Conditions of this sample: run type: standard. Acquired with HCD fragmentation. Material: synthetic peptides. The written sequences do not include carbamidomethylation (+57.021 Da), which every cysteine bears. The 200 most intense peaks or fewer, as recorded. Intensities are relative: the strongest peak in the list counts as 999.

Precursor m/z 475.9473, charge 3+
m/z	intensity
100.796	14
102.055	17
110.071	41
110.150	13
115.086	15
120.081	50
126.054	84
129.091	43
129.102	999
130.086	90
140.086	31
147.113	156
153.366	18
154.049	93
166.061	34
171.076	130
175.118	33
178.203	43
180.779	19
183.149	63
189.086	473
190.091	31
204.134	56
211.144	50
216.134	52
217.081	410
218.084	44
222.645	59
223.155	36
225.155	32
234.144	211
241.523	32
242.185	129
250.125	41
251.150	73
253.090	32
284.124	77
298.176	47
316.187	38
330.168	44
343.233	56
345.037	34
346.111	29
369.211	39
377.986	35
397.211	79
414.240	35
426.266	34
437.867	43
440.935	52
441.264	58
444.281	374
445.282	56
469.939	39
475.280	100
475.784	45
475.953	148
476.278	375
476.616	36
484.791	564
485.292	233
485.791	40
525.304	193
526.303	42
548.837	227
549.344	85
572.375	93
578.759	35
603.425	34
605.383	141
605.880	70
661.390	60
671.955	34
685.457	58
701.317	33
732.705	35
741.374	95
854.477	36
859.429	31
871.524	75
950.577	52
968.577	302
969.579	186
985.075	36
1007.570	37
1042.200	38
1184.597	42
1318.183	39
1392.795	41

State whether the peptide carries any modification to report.
No, nothing to report.

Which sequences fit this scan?
SELKPGELKPLSK
Confidence: very high
Could also be: none

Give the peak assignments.
147.11 [y1+], 234.14 [y2+], 444.28 [y4+], 222.65 [y4++], 572.38 [y5+], 685.46 [y6+], 343.23 [y6++], 871.52 [y8+], 968.58 [y9+], 484.79 [y9++], 548.84 [y10++], 605.38 [y11++], 217.08 [b2+], 330.17 [b3+], 741.37 [b7+], 129.10 [y1-H2O+], 130.09 [y1-NH3+], 216.13 [y2-H2O+], 426.27 [y4-H2O+], 950.58 [y9-H2O+], 661.39 [y12-NH3++], 189.09 [a2+], 469.94 [precursor-H2O+++], 183.15 [int(PL-CO)], 211.14 [int(PL)], 242.19 [int(LK)], 284.12 [int(PGE)], 298.18 [int(PLS)], 397.21 [int(PGEL)], 525.30 [int(PGELK)], 102.06 [immonium E], 190.09 [a2+ iso1], 218.08 [b2+ iso1], 445.28 [y4+ iso1], 485.29 [y9++ iso1], 485.79 [y9++ iso2], 526.30 [int(PGELK) iso1], 549.34 [y10++ iso1], 605.88 [y11++ iso1], 969.58 [y9+ iso1]

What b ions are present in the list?
b2, b3 and b7.

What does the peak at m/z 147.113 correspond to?
m/z 147.113 is due to y1+, that is, the last residue (K), charge 1+.

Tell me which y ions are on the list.
y1, y2, y4, y5, y6, y8, y9, y10 and y11.

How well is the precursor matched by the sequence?
Calculation gives m/z 475.9486, hence an error of -2.7 ppm.